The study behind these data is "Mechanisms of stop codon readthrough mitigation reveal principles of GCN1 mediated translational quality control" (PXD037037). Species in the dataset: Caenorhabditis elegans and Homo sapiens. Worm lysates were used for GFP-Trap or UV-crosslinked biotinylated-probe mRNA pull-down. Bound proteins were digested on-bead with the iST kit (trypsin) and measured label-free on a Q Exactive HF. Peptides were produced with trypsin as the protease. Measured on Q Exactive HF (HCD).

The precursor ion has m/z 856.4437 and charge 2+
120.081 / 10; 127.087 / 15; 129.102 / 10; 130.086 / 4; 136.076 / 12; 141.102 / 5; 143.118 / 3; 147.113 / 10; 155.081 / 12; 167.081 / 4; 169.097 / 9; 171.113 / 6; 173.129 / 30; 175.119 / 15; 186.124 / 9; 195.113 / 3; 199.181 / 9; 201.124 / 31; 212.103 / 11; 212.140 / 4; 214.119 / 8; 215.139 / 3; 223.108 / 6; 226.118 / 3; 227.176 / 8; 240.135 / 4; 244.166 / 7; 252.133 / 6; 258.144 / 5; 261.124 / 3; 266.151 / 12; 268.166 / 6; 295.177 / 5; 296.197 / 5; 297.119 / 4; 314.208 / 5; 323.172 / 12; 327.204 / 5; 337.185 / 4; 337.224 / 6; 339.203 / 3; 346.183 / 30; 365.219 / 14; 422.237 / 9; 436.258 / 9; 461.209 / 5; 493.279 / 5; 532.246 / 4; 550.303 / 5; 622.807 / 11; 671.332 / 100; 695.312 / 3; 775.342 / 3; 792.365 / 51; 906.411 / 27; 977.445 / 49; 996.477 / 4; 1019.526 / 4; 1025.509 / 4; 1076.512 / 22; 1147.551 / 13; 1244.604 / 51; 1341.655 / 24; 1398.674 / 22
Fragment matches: y13²⁺ = 671.332, y7 = 792.365, y12 = 1244.604, y9 = 977.445, b2 = 201.124, a2 = 173.129, y3 = 346.183, y8 = 906.411, y13 = 1341.655, y10 = 1076.512, y14 = 1398.674, int(GP-CO) = 127.087, y1 = 175.119, int(LGPP) = 365.219, y11 = 1147.551, int(GP) = 155.081, imm Y = 136.076, int(PPA) = 266.151, int(GPPA) = 323.172, y12²⁺ = 622.807, int(NP) = 212.103, int(PPAVA) = 436.258, int(PA) = 169.097, int(LL-CO) = 199.181, int(LL) = 227.176, int(LGP) = 268.166, int(GPP) = 252.133, int(LG) = 171.113, b3 = 314.208, y4 = 461.209, b3-H2O = 296.197, int(PA-CO) = 141.102, y5 = 532.246, y7-NH3 = 775.342, y6 = 695.312, int(LG-CO) = 143.118, int(PP) = 195.113, int(PAVA) = 339.203, int(PY) = 261.124
Ranking:
- SLLGPPAVANPYADNGR: 0.99
Modified residues: none | Matched intensity: 82% | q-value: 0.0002 | Order not shown by the fragments: S1-L2, N15-G16